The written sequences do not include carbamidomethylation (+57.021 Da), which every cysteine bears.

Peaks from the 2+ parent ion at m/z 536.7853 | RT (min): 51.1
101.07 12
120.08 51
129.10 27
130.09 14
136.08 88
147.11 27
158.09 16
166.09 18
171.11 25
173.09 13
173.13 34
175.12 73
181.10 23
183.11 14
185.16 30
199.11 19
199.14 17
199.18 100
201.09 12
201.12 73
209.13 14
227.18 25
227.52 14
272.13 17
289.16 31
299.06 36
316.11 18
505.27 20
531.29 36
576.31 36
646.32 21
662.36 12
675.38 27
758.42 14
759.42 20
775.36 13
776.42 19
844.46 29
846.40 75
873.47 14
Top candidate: IIAEDIENR
Confidence: near certain
Alternatives: none in contention
Calculated mass: 1071.5560 Da | Mass error: +0.0 ppm | Explained intensity: 36% | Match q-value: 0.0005 | Protein: Lectin type C (lectin-28C, Q9VLW1) | Residues: 96-104 | Species: Drosophila melanogaster | Neutral mass: 1071.556 Da | Order not fixed by the main ion series: I6-E7
Annotated peaks: 158.09 -> y1-NH3, 175.12 -> y1, 199.18 -> a2, 227.18 -> b2, 272.13 -> y2-NH3, 289.16 -> y2, 316.11 -> int AED, 531.29 -> y4, 646.32 -> y5, 775.36 -> y6, 846.40 -> y7

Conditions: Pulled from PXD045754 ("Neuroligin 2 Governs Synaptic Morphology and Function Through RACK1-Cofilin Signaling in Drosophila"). The analysed material came from Drosophila melanogaster. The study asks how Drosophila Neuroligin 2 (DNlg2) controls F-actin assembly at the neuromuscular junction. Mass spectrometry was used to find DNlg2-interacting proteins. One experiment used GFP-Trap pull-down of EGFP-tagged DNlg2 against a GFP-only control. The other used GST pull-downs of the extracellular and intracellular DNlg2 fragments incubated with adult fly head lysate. Recorded for this sample: extract: affinity pull-down. Peptides were produced with trypsin as the protease. Recorded with HCD fragmentation (instrument: Q Exactive).